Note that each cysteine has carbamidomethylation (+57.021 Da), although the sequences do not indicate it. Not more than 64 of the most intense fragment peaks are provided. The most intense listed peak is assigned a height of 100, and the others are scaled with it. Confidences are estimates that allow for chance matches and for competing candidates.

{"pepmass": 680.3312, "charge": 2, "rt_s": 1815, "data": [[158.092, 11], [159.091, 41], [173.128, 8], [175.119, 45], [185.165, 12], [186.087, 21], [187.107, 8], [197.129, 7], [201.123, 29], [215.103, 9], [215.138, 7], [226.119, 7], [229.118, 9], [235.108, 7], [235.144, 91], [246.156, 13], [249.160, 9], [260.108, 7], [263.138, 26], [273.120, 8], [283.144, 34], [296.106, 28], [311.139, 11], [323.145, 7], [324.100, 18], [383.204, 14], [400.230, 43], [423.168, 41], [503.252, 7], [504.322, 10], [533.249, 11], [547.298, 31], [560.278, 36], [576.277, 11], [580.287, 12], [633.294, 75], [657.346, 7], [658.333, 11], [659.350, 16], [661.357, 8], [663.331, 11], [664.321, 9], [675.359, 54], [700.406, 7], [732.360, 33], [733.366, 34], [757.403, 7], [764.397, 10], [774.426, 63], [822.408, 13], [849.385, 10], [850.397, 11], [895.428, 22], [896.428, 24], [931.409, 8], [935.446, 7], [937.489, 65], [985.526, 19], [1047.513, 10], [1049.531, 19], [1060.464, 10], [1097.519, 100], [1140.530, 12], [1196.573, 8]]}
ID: YVCYVQFPQR
Match confidence: 0.99
PTMs: only the fixed ones
Elemental formula: C63H90N16O16S
Precursor mass error: +2.7 ppm
Bond coverage: 7 of 9
Precursor neutral mass: 1358.648 Da
Stretches of unproven order: Y1-V2, P8-Q9
Peak identities: 175.119 is y1, 400.230 is y3, 547.298 is y4, 675.359 is y5, 774.426 is y6, 937.489 is y7, 1097.519 is y8, 263.138 is b2, 423.168 is b3, 158.092 is y1-17, 383.204 is y3-17, 658.333 is y5-17, 757.403 is y6-17, 235.144 is a2, 226.119 is internal PQ, 260.108 is internal VC, 296.106 is internal CY-28, 324.100 is internal CY

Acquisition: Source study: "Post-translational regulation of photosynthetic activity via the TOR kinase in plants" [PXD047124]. The sample was sourced from Nicotiana benthamiana. The sample: material: leaf; treatment: biotin labelling; time: 2 h; extract: streptavidin enrichment of biotinylated proteins. Digestion enzyme: trypsin. Instrument: Q Exactive (fragmentation by HCD).